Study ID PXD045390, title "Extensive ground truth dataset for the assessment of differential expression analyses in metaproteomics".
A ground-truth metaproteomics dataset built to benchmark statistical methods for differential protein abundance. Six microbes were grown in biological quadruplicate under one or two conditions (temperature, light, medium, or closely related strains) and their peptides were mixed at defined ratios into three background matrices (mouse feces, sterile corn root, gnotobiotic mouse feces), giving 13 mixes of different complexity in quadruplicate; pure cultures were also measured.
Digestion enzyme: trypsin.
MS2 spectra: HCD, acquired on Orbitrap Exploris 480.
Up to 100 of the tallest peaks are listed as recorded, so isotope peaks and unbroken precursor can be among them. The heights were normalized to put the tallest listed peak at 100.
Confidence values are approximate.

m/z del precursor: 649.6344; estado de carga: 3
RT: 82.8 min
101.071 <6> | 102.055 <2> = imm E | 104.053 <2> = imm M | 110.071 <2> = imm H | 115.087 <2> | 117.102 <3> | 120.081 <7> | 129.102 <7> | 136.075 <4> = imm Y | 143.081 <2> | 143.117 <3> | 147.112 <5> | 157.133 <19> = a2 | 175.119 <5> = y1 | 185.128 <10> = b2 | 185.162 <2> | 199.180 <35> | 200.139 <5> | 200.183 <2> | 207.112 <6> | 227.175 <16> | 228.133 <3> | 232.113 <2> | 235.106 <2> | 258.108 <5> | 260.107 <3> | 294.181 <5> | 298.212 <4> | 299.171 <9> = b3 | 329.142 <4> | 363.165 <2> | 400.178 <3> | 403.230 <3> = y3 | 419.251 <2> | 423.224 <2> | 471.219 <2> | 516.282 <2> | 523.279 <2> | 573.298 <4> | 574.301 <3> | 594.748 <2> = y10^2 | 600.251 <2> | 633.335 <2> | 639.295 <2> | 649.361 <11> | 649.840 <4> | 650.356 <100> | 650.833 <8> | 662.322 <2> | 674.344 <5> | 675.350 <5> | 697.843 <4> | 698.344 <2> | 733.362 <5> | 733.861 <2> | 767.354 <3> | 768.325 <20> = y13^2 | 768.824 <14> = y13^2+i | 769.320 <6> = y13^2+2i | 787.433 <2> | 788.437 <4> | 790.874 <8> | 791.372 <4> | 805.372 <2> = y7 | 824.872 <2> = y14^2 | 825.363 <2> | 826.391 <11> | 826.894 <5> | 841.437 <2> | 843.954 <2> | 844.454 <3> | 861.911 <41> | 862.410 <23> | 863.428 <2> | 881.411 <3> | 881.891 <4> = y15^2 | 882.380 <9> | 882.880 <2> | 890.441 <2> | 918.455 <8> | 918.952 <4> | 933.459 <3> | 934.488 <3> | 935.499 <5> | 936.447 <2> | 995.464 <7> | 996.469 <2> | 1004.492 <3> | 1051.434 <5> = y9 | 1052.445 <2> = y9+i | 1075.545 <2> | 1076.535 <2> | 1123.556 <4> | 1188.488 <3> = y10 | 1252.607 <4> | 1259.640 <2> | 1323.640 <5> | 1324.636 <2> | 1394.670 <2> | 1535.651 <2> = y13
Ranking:
- AINLPSYHDMSEADIDR	99%
PTMs: none; Theoretical neutral mass: 1945.8840 Da; Intensity explained: 19%; Backbone bonds with an ion: 8 of 16; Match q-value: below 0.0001; Measured neutral mass: 1945.881 Da
Likely co-fragmented peptide: LLAADAAAEKLDQTDEFK [z=3] - 147.112 y1; 227.175 b2; 294.181 y2; 298.212 b3; 423.224 y3; 639.295 y5; 767.354 y6; 882.380 y7; 995.464 y8; 1123.556 y9; 1252.607 y10; 1323.640 y11